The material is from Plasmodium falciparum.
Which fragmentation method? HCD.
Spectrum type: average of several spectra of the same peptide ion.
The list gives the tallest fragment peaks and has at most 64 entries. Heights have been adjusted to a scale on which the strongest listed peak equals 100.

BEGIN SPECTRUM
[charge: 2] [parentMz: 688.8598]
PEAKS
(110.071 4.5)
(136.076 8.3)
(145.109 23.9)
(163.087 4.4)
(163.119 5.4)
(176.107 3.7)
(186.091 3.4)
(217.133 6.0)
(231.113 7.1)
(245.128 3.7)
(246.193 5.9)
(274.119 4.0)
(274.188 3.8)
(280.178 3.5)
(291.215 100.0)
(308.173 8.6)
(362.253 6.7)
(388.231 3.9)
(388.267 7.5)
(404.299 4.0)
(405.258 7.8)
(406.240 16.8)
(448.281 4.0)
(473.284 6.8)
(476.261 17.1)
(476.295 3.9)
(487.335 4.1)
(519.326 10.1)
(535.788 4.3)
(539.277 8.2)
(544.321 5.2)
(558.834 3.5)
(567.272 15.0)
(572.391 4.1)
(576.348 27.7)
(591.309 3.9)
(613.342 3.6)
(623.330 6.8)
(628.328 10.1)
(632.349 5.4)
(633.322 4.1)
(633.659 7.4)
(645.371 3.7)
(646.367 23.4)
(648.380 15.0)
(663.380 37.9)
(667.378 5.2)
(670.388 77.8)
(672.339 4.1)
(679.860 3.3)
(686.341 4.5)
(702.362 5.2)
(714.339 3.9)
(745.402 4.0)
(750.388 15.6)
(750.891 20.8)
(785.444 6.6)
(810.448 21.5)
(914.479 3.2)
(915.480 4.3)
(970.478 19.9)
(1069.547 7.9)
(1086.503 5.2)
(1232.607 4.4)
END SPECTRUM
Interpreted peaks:
291.215 y1 +K[+144.1021]
406.240 y2 +D
519.326 y3 +L
576.348 y4 +G
663.380 y5 +S
810.448 y6 +F
970.478 y7 +C[+57.0215]
1069.547 y8 +V
308.173 b1 +[+144.1021]-Y
567.272 b3 +VC[+57.0215]
714.339 b4 +F
1086.503 b8
274.188 y1-NH3
388.231 y2-H2O
645.371 y5-H2O
280.178 a1
539.277 a3
686.341 a4
679.860 precursor-H2O++
136.076 immonium Y
145.109 tag ion
Best hit: [+144.1021]-YVC[+57.0215]FSGLDK[+144.1021]
Confidence: near certain, 99%
Formula: C57[13C]6H97N13[15N]2O17S; Monoisotopic mass: 1375.7050 Da; Matched intensity: 48%; Backbone bonds with an ion: 8 of 8; Residues whose order the peaks leave open: none